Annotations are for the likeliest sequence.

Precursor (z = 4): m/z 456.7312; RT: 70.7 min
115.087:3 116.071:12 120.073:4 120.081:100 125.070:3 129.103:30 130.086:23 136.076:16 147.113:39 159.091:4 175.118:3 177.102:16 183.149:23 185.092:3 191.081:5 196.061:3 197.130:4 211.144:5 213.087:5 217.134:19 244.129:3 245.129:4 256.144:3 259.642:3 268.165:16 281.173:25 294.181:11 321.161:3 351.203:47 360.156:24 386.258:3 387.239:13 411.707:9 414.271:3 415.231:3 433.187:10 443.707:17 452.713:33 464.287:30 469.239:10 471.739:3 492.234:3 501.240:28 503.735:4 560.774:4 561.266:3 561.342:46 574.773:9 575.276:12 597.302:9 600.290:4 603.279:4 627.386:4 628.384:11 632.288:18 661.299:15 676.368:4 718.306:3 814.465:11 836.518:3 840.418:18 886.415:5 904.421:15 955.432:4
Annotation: {"y1 +K": 147.113, "y2 +F": 294.181, "y3 +G": 351.203, "y4 +L": 464.287, "y5 +P": 561.342, "y5^2": 281.173, "y6 +D": 676.368, "b3 +M(ox)RE": 433.187, "b5 +LD": 661.299, "b7 +KD": 904.421, "b7^2": 452.713, "b8^2 +P": 501.240, "b9^2 +F": 574.773, "b10^2 +D": 632.288, "y1-H2O": 129.103, "y1-NH3": 130.086, "b5-CH4SO": 597.302, "b7-CH4SO": 840.418, "b7-H2O": 886.415, "b7-H2O^2": 443.707, "b8-H2O^2": 492.234, "PL-CO internal": 183.149, "DP-CO internal": 185.092, "PL internal": 211.144, "DP internal": 213.087, "PF-CO internal": 217.134, "DK internal": 244.129, "PF internal": 245.129, "PLG internal": 268.165, "DPF internal": 360.156, "PLGF internal": 415.231, "immonium F": 120.081, "b9^2+i": 575.276}
Possible sequences:
1. M(ox)RELDKDPFDPLGFK | 0.99
Molecular formula: C82H126N20O25S; Calculated monoisotopic mass: 1822.8924 Da; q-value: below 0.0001

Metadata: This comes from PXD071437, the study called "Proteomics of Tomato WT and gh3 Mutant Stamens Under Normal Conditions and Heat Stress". Sample origin: Solanum lycopersicum. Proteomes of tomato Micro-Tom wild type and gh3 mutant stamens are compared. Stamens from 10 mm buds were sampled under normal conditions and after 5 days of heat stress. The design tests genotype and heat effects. The sample: strain: Micro-Tom; material: stamens from 10 mm floral buds. The proteins were cleaved with trypsin. The mass spectrometer was Q Exactive.